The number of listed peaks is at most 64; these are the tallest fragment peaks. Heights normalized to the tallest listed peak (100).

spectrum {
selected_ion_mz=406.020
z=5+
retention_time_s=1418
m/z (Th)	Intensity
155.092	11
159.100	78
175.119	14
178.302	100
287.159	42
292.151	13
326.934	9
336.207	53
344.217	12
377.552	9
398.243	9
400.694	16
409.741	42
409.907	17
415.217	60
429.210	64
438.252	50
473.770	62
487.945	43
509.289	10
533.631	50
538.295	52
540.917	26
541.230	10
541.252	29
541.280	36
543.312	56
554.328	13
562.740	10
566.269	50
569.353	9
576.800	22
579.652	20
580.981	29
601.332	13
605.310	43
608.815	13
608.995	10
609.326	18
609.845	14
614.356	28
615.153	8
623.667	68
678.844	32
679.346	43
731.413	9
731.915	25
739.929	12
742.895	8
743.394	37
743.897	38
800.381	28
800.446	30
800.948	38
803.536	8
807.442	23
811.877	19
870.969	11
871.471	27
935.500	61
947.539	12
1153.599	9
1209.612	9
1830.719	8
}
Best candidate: HHHHHPLPAAGFKKQQR
Match probability: 0.99
PTMs: none | Chemical formula: C91H136N34O20 | Share of listed intensity explained: 64% | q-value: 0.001 | Order not fixed by the main ion series: H5-P6, L7-P8
Fragment ions: z1 = 159.100 | c16+++ = 623.667 | c3 = 429.210 | z8++ = 473.770 | z3 = 415.217 | z4 = 543.312 | z5++ = 336.207 | c14+++ = 538.295 | z14+++ = 533.631 | c4 = 566.269 | z7++ = 438.252 | c11++ = 605.310 | z13+++ = 487.945 | c12++ isotope = 679.346 | z2 = 287.159 | z6++ = 409.741 | c9++ = 541.280 | c12++ = 678.844 | c15+++ = 580.981 | z11++ = 614.356 | c6 = 800.381 | c10++ = 576.800 | z11+++ = 409.907 | c6++ = 400.694 | y1 = 175.119 | c2 = 292.151 | z8+H = 947.539 | c1 = 155.092 | c15++ = 870.969 | z9++ = 509.289 | c11 = 1209.612 | z13++ = 731.413 | c13++ = 742.895

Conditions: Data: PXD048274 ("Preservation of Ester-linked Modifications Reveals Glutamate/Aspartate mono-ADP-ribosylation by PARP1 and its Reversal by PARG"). The origin of the sample is Homo sapiens. Proteolysis: trypsin. Acquisition details: instrument Orbitrap Fusion Lumos, fragmentation ETD.